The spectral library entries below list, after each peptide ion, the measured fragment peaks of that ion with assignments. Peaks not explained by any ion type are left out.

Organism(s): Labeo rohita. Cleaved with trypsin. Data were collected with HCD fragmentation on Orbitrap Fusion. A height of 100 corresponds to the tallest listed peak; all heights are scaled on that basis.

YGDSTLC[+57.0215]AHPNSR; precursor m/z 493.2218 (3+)
954.4511, 7 [y8]
841.3659, 23 [y7]
681.3361, 17 [y6]
658.2927, 9 [y12^2 13C]
657.7903, 9 [y12^2]
610.3022, 12 [y5]
571.7684, 6 [y10^2]
477.7293, 7 [y8^2]
473.2423, 44 [y4]
456.2144, 6 [y4-NH3]
421.1858, 10 [y7^2]
221.0897, 10 [b2]
193.0957, 17 [a2]
175.1174, 14 [y1]
136.0743, 100 [immonium Y]
110.0701, 11 [immonium H]
Confidence in the match: confident, 99%

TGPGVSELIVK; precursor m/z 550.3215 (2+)
941.5588, 13 [y9]
844.5038, 37 [y8]
787.4835, 14 [y7]
688.4176, 41 [y6]
583.3061, 8 [internal PGVSEL]
499.7914, 7 [y10^2]
471.2835, 100 [y9^2]
254.1491, 7 [internal PGV]
246.1796, 13 [y2]
159.0752, 9 [b2]
147.1118, 22 [y1]
130.0851, 9 [y1-NH3]
129.1013, 32 [y1-H2O]
Confidence in the match: confident, 99%

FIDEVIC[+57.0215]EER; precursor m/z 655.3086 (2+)
1162.5319, 6 [y9]
1049.4481, 100 [y8]
934.4252, 21 [y7]
805.3817, 25 [y6]
706.3148, 40 [y5]
604.2888, 5 [b5]
593.2303, 23 [y4]
505.2268, 5 [b4]
376.1837, 14 [b3]
358.1607, 5 [internal IDE]
344.1437, 9 [internal DEV]
304.1599, 9 [y2]
261.1564, 23 [b2]
245.0746, 11 [internal DE]
233.1631, 85 [a2]
229.1161, 7 [internal ID]
201.1220, 6 [internal ID-CO]
175.1173, 8 [y1]
120.0797, 57 [immonium F]
Confidence in the match: confident, 99%